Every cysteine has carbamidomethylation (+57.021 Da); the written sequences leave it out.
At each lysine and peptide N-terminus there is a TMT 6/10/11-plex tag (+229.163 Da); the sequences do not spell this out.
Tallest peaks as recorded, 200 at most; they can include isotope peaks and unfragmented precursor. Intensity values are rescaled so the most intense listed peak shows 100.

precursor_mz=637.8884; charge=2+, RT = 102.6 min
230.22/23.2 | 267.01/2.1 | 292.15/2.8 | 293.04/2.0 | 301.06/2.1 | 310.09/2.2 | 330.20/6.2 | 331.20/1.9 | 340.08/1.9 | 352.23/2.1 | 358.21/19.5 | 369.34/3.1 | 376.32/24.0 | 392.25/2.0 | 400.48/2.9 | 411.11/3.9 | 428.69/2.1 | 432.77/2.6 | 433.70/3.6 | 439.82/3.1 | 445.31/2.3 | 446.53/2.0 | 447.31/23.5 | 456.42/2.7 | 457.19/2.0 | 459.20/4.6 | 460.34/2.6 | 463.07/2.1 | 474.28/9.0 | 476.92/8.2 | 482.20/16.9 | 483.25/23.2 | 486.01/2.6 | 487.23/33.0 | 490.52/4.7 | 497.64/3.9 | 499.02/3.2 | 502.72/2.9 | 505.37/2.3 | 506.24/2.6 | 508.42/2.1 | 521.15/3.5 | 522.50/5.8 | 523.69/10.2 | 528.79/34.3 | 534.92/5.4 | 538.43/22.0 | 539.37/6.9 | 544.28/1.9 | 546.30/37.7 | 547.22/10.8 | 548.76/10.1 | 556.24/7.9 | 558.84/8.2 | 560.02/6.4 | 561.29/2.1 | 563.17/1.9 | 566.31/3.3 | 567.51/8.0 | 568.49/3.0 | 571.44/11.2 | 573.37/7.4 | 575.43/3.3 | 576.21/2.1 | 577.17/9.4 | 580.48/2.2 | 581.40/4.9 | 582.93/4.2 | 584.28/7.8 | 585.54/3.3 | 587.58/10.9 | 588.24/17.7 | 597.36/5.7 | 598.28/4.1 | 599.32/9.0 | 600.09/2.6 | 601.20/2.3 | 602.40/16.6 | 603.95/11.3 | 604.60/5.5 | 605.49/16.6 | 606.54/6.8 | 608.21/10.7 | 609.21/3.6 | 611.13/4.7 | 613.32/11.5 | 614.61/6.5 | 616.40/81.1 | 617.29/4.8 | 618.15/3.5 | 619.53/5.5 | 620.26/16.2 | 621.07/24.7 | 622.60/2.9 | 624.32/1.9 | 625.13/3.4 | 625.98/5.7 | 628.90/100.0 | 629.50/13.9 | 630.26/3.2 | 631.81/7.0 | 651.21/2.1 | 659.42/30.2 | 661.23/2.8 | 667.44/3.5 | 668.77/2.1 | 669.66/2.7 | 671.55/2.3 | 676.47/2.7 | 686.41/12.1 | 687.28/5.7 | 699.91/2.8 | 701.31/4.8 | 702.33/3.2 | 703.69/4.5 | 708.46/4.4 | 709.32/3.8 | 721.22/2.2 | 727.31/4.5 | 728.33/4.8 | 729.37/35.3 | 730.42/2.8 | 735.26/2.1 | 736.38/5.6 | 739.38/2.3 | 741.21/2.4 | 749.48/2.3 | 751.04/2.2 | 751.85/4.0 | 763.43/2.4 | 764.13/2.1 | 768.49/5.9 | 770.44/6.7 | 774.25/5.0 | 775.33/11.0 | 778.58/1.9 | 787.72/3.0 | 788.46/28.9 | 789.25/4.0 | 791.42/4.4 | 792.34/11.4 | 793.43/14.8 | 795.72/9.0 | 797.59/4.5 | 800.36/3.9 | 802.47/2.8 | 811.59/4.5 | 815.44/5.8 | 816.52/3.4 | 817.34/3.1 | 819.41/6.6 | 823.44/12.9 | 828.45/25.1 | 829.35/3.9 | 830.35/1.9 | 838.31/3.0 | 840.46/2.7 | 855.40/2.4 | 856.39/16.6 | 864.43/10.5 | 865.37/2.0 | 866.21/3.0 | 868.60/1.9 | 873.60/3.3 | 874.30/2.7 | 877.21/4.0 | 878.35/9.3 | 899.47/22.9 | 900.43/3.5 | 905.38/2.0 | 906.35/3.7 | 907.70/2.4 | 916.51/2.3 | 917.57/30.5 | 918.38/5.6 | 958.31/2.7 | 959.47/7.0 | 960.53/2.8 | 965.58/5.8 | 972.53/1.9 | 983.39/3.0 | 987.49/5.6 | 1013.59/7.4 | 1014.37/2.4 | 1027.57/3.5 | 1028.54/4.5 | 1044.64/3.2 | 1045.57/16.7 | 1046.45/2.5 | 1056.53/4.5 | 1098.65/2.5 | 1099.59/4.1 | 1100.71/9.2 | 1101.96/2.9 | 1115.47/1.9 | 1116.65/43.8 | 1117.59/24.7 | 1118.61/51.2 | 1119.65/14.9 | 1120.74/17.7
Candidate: QEEIVAK
Est. probability: 99%
Other contenders: none found
Modified residues: only the fixed ones | Chemical formula: C51[13C]8H101N11[15N]2O17 | Monoisotopic mass: 1273.7647 Da | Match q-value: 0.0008 | Protein match: Protein disulfide-isomerase A4 (Pdia4, P38659) | Residues: 155-161 | Neutral mass: 1273.762 Da | Cleavage: one end was not made by the enzyme | Order taken from the database: none
Ion assignments: 628.90 is p-18^2+, 616.40 is b3, 546.30 is y3, 729.37 is b4, 487.23 is b2, 917.57 is y6, 659.42 is y4, 788.46 is y5, 828.45 is b5, 376.32 is y1, 447.31 is y2, 899.47 is b6, 358.21 is b1, 588.24 is a3, 547.22 is y3 isotope, 599.32 is b3-17, 770.44 is y5-18, 918.38 is y6 isotope, 617.29 is b3 isotope, 829.35 is b5 isotope, 730.42 is b4 isotope

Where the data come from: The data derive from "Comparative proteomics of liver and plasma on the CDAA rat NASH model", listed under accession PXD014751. The sample under study is from Rattus norvegicus. Sample details: strain: Han Wistar (RjHan:WI); time: 12 weeks on diet; diet: CDAA and CSAA animals mixed in one TMT plex. The proteins underwent trypsin digestion. Measured on Orbitrap Fusion Lumos (CID). Low-resolution MS/MS; allow 0.5 m/z on fragment masses.